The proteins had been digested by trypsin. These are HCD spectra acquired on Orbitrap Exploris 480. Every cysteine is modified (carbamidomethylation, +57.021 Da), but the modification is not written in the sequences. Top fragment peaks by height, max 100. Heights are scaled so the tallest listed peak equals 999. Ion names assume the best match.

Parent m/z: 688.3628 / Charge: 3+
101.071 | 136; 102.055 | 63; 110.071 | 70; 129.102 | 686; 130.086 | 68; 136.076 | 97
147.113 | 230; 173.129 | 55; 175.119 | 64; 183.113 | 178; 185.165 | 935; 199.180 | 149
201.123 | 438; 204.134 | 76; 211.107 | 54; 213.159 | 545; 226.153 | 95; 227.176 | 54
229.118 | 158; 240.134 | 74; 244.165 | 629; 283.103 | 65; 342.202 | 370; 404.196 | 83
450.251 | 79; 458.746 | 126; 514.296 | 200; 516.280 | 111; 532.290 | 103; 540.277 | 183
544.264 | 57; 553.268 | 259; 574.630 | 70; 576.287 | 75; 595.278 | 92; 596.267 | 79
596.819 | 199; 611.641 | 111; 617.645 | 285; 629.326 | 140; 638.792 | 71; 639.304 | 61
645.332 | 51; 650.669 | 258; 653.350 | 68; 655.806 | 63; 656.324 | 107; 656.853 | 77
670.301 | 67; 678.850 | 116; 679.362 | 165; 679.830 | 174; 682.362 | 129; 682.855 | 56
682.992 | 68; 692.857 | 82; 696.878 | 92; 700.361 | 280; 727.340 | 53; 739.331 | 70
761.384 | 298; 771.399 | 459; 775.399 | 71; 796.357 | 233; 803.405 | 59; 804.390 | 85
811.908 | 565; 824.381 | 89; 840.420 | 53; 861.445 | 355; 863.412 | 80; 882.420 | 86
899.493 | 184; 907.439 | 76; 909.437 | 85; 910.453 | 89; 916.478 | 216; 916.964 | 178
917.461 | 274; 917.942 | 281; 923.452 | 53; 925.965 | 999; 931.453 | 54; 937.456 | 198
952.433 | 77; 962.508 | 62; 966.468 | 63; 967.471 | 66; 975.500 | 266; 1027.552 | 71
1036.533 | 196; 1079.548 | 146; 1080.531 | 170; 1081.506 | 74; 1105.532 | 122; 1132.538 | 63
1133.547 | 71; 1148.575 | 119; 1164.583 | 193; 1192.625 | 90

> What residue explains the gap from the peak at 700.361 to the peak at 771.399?
The difference is 71.038, which corresponds to alanine (A), residue mass 71.037.

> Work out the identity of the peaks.
mz,ion
147.113,y1 +K
244.165,y2 +P
514.296,y5 +AAQ
629.326,y6 +D
700.361,y7 +A
771.399,y8 +A
899.493,y9 +K
450.251,y9++
1027.552,y10 +Q
692.857,y13++ +EEV
761.384,y14++ +H
811.908,y15++ +T
861.445,y16++ +V
574.630,y16+++
925.965,y17++ +E
617.645,y17+++
975.500,y18++ +V
650.669,y18+++
213.159,b2 +IV
342.202,b3 +E
937.456,b8
1036.533,b9 +V
1164.583,b10 +Q
682.362,b12++ +KA
775.399,b14++ +AD
129.102,y1-H2O
130.086,y1-NH3
226.153,y2-H2O
916.964,y17-H2O++
185.165,a2
173.129,internal VT-CO
183.113,internal VT-H2O
201.123,internal VT
211.107,internal VE-H2O
229.118,internal VE
101.071,Q immonium
102.055,E immonium
110.071,H immonium
917.461,y17-H2O++ 13C

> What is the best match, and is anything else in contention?
1. IVEVTHEEVQKAADAAQPK (secure)